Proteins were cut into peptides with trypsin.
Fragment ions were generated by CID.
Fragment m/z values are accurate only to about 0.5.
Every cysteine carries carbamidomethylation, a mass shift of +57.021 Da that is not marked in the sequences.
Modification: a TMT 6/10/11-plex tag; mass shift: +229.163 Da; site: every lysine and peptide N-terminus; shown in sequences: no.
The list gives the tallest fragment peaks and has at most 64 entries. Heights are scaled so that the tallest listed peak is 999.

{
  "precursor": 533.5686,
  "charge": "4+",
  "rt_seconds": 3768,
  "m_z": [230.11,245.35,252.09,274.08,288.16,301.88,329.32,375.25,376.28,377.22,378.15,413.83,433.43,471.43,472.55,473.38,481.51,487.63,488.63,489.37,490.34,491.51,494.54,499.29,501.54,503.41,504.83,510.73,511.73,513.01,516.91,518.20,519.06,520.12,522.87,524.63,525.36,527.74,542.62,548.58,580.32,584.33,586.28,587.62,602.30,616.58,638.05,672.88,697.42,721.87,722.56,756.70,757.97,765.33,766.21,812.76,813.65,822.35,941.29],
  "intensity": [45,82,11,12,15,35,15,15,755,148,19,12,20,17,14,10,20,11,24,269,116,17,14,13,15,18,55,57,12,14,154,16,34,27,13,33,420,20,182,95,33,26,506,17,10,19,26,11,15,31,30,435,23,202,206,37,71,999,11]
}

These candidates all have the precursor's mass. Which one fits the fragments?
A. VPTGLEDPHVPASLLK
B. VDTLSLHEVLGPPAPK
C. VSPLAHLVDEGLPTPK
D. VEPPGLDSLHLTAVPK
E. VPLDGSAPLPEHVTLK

A - VPTGLEDPHVPASLLK. b and y ions matched in the spectrum: 15 for A, 5 for B, 6 for C, 5 for D and 7 for E.

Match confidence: firm
Assigned peaks:
245.35	y(2)(2+)
301.88	y(3)(2+)
376.28	y(1)
377.22	y(1) iso1
489.37	y(2)
490.34	y(2) iso1
516.91	y(12)(3+)
584.33	b(4)
638.05	b(10)(2+)
721.87	b(12)(2+)
756.70	b(13)-H2O(2+)
765.33	b(13)(2+)
822.35	b(14)(2+)